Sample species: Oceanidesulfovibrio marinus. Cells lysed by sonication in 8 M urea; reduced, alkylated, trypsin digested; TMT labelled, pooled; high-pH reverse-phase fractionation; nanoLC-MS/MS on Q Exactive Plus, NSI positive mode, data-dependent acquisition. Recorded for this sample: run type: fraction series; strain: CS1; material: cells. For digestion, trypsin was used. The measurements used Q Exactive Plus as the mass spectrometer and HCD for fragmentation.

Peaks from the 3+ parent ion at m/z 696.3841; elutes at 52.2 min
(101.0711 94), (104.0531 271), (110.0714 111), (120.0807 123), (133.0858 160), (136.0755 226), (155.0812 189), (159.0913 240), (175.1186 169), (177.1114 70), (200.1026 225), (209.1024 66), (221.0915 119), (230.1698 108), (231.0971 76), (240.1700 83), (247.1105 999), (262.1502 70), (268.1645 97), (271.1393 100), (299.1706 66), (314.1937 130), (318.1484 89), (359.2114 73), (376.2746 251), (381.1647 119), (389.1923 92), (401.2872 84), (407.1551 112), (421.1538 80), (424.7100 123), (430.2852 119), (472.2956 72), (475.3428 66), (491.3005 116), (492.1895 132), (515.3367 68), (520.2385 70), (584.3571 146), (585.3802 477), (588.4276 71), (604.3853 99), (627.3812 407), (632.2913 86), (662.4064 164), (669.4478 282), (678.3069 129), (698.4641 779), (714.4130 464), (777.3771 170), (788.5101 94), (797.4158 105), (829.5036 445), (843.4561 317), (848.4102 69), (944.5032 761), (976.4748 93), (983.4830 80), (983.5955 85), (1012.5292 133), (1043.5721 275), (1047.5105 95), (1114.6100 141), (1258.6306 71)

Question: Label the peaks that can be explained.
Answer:
- y2, 247.11
- y3, 318.15
- y12, 1258.63
- b1, 359.21
- b2, 472.30
- b3, 585.38
- b4, 698.46
- b5, 829.50
- int. PGL, 268.16
- int. INA, 299.17
- imm M, 104.05
- imm H, 110.07
- tag ion, 230.17

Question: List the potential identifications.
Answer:
1. [+229.1629]-ELLLMPGLINAHTHAPM: very strong

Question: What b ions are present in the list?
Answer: b1, b2, b3, b4 and b5.

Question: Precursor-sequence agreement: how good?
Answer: From the calculated m/z, 696.3830, an error of +1.6 ppm follows.

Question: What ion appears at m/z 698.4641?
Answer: The signal at m/z 698.4641 is annotated b4: the first 4 residues (ELLL), charge 1+.

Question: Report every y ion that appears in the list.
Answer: y2, y3 and y12.